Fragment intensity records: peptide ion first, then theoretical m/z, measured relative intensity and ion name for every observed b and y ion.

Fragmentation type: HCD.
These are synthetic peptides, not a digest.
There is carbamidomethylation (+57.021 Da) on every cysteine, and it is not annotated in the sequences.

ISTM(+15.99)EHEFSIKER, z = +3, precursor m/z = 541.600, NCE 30
m/z:175.119 intensity:11 annotation:y1, m/z:201.123 intensity:12 annotation:b2, m/z:304.162 intensity:2 annotation:y2, m/z:390.224 intensity:3 annotation:y6²⁺, m/z:432.257 intensity:9 annotation:y3, m/z:454.745 intensity:2 annotation:y7²⁺, m/z:523.275 intensity:17 annotation:y8²⁺, m/z:545.341 intensity:2 annotation:y4, m/z:587.796 intensity:10 annotation:y9²⁺, m/z:632.373 intensity:7 annotation:y5
m/z:661.314 intensity:16 annotation:y10²⁺, m/z:711.838 intensity:48 annotation:y11²⁺, m/z:755.354 intensity:100 annotation:y12²⁺, m/z:779.441 intensity:10 annotation:y6, m/z:908.484 intensity:11 annotation:y7, m/z:1045.542 intensity:6 annotation:y8, m/z:1174.585 intensity:3 annotation:y9

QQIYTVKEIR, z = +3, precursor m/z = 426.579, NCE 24
m/z:175.119 intensity:3 annotation:y1, m/z:257.124 intensity:2 annotation:b2, m/z:273.174 intensity:9 annotation:y4²⁺, m/z:288.203 intensity:16 annotation:y2, m/z:322.708 intensity:8 annotation:y5²⁺, m/z:370.208 intensity:1 annotation:b3, m/z:373.232 intensity:39 annotation:y6²⁺, m/z:417.246 intensity:18 annotation:y3, m/z:454.764 intensity:100 annotation:y7²⁺, m/z:511.306 intensity:49 annotation:y8²⁺
m/z:533.272 intensity:1 annotation:b4, m/z:545.341 intensity:22 annotation:y4, m/z:552.308 intensity:1 annotation:b9²⁺, m/z:575.335 intensity:2 annotation:y9²⁺, m/z:634.320 intensity:1 annotation:b5, m/z:644.409 intensity:7 annotation:y5, m/z:733.388 intensity:1 annotation:b6, m/z:745.457 intensity:7 annotation:y6, m/z:908.520 intensity:2 annotation:y7

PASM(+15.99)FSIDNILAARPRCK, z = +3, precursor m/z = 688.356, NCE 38
m/z:147.113 intensity:45 annotation:y1, m/z:169.097 intensity:100 annotation:b2, m/z:256.129 intensity:41 annotation:b3, m/z:307.143 intensity:8 annotation:y2, m/z:403.165 intensity:14 annotation:b4, m/z:463.245 intensity:10 annotation:y3, m/z:560.297 intensity:38 annotation:y4, m/z:599.846 intensity:92 annotation:y10²⁺, m/z:657.359 intensity:21 annotation:y11²⁺, m/z:713.901 intensity:27 annotation:y12²⁺
m/z:757.417 intensity:76 annotation:y13²⁺, m/z:830.951 intensity:67 annotation:y14²⁺, m/z:858.473 intensity:9 annotation:y7, m/z:865.376 intensity:7 annotation:b8, m/z:878.962 intensity:8 annotation:b16²⁺

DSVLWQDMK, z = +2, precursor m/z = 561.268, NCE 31
m/z:147.113 intensity:8 annotation:y1, m/z:203.066 intensity:20 annotation:b2, m/z:278.153 intensity:18 annotation:y2, m/z:302.135 intensity:29 annotation:b3, m/z:354.163 intensity:1 annotation:y5²⁺, m/z:393.180 intensity:19 annotation:y3, m/z:410.705 intensity:3 annotation:y6²⁺, m/z:415.219 intensity:6 annotation:b4, m/z:460.239 intensity:1 annotation:y7²⁺, m/z:521.239 intensity:22 annotation:y4
m/z:601.298 intensity:2 annotation:b5, m/z:707.318 intensity:100 annotation:y5, m/z:820.402 intensity:92 annotation:y6, m/z:844.384 intensity:1 annotation:b7, m/z:919.471 intensity:17 annotation:y7

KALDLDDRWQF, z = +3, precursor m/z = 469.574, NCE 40
m/z:166.086 intensity:100 annotation:y1, m/z:200.139 intensity:15 annotation:b2, m/z:294.145 intensity:2 annotation:y2, m/z:313.223 intensity:23 annotation:b3, m/z:428.250 intensity:82 annotation:b4, m/z:464.248 intensity:15 annotation:b8²⁺, m/z:490.235 intensity:3 annotation:y7²⁺, m/z:541.334 intensity:18 annotation:b5, m/z:557.288 intensity:5 annotation:b9²⁺, m/z:604.291 intensity:3 annotation:y9²⁺
m/z:636.325 intensity:4 annotation:y4, m/z:656.361 intensity:4 annotation:b6, m/z:751.352 intensity:10 annotation:y5, m/z:771.388 intensity:7 annotation:b7, m/z:866.379 intensity:6 annotation:y6, m/z:927.489 intensity:3 annotation:b8

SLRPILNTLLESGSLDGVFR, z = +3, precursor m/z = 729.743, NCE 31
m/z:175.119 intensity:11 annotation:y1, m/z:201.123 intensity:8 annotation:b2, m/z:322.187 intensity:19 annotation:y2, m/z:357.224 intensity:21 annotation:b3, m/z:397.748 intensity:8 annotation:b7²⁺, m/z:421.256 intensity:4 annotation:y3, m/z:448.272 intensity:70 annotation:b8²⁺, m/z:478.277 intensity:58 annotation:y4, m/z:504.814 intensity:37 annotation:b9²⁺, m/z:561.356 intensity:25 annotation:b10²⁺
m/z:567.361 intensity:6 annotation:b5, m/z:593.304 intensity:47 annotation:y5, m/z:625.877 intensity:13 annotation:b11²⁺, m/z:669.393 intensity:4 annotation:b12²⁺, m/z:680.445 intensity:25 annotation:b6, m/z:706.388 intensity:25 annotation:y6, m/z:793.420 intensity:34 annotation:y7, m/z:794.488 intensity:21 annotation:b7, m/z:850.442 intensity:79 annotation:y8, m/z:895.536 intensity:81 annotation:b8
m/z:937.474 intensity:100 annotation:y9, m/z:1008.620 intensity:78 annotation:b9, m/z:1066.516 intensity:80 annotation:y10, m/z:1121.704 intensity:24 annotation:b10, m/z:1179.600 intensity:45 annotation:y11, m/z:1250.747 intensity:8 annotation:b11